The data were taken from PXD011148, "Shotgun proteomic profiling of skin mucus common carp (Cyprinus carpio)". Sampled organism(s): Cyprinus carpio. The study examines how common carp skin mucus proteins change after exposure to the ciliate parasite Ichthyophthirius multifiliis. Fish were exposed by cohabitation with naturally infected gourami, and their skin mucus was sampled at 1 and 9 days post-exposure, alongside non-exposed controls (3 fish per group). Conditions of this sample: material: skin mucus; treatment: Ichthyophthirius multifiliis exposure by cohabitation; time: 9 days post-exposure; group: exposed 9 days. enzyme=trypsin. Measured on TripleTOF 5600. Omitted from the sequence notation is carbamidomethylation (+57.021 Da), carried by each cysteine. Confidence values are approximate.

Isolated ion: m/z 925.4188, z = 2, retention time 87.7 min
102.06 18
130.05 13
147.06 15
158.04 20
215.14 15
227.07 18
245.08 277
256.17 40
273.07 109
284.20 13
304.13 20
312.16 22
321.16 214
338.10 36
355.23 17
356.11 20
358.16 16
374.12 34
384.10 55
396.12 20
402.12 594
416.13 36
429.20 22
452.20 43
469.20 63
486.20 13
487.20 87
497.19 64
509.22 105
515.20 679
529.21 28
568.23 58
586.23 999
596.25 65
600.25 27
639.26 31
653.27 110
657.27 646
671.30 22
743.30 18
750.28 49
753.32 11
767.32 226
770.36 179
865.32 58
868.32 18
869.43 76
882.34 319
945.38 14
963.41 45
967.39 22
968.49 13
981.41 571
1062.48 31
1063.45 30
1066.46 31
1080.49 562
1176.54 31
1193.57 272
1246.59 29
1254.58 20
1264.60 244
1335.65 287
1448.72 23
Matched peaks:
639.26,y6
868.32,y8
967.39,y9
1066.46,y10
158.04,b1
416.13,b3
529.21,b4
600.25,b5
671.30,b6
653.27,b6-H2O
1193.57,b11-H2O
130.05,a1
102.06,immonium E
First choice: [Acetyl]-DEEIAALVVDNGSGMCK
Estimated confidence: more likely than not, 70%
Alternative assignments: DEEIAALVVDNGSGMCK[Acetyl] (less likely, 15%)
Same sequence; the site is what is uncertain.
Organism: Cyprinus carpio; Neutral mass: 1848.823 Da